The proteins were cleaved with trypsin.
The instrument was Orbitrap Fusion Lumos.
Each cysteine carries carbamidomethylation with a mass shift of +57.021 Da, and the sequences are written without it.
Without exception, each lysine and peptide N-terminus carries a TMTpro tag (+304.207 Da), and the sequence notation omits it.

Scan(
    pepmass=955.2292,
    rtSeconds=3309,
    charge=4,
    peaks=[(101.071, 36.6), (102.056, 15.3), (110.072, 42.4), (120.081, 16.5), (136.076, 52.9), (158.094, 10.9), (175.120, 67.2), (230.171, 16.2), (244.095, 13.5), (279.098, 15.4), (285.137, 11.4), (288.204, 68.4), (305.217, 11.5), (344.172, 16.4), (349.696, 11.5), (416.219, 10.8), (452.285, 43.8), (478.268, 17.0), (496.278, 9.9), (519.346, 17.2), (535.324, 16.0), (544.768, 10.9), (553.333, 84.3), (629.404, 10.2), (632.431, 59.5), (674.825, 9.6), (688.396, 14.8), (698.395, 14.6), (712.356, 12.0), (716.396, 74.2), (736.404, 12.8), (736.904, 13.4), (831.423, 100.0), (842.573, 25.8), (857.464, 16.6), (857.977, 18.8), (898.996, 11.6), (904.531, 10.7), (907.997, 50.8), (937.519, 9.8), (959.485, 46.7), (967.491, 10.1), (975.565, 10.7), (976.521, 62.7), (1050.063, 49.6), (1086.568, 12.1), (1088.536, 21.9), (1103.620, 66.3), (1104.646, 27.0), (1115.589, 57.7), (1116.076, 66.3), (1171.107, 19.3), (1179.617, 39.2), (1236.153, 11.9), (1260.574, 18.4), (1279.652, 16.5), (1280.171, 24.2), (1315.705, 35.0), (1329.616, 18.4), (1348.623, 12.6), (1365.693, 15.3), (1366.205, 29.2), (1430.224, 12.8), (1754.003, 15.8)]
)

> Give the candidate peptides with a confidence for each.
FTYDQEGDSLQMFHTLERPDQAFQIVELR (99%)

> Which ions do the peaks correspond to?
[(101.071, "Imm-Q"), (102.056, "Imm-E"), (110.072, "Imm-H"), (120.081, "Imm-F"), (136.076, "Imm-Y"), (158.094, "y1-NH3"), (175.120, "y1"), (244.095, "DQ internal"), (279.098, "YD internal"), (285.137, "FH internal"), (288.204, "y2"), (305.217, "intact tag"), (452.285, "b1"), (535.324, "b2-H2O"), (553.333, "b2"), (629.404, "y5"), (688.396, "a3"), (698.395, "b3-H2O"), (716.396, "b3"), (736.404, "y12++"), (736.904, "y12++ isotope"), (831.423, "b4"), (857.464, "y14++"), (898.996, "y15-H2O++"), (904.531, "y7"), (907.997, "y15++"), (959.485, "b5"), (975.565, "y8"), (976.521, "y16++"), (1050.063, "y17++"), (1088.536, "b6"), (1103.620, "y9"), (1115.589, "y18++"), (1171.107, "y19-NH3++"), (1179.617, "y19++"), (1236.153, "y20++"), (1260.574, "b8"), (1279.652, "y21++"), (1315.705, "y11"), (1329.616, "b9-H2O"), (1365.693, "y23++"), (1366.205, "y23++ isotope"), (1430.224, "y24++")]

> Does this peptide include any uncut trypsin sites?
None.

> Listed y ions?
y1, y2, y5, y7, y8, y9, y11, y12, y14, y15, y16, y17, y18, y19, y20, y21, y23 and y24.

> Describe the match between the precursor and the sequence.
Theory gives m/z 955.2258; the error is then +3.5 ppm.

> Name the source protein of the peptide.
SUN domain-containing protein 1 (Sun1, Q9D666), residues 861 to 889.